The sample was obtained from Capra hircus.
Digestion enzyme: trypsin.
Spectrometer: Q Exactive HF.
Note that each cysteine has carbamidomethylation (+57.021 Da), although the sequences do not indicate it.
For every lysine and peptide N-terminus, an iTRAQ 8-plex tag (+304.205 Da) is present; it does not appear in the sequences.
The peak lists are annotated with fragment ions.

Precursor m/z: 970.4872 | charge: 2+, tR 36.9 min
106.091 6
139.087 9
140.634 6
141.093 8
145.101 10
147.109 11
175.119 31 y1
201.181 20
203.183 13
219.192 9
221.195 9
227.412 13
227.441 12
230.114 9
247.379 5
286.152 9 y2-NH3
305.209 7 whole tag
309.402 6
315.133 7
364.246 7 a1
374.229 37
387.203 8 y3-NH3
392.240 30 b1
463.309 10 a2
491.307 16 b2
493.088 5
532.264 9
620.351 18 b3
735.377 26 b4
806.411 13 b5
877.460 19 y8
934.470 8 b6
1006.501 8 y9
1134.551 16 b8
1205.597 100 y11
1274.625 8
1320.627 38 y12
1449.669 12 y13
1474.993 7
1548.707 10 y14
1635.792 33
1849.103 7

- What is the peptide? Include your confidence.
  SVEDAQEASMALTQR
ID confidence: almost certain

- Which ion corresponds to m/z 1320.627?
  The m/z 1320.627 peak is y12, meaning the last 12 residues (DAQEASMALTQR), charge 1+.

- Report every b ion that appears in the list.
  b1, b2, b3, b4, b5, b6 and b8.

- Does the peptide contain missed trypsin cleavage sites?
  The peptide contains none.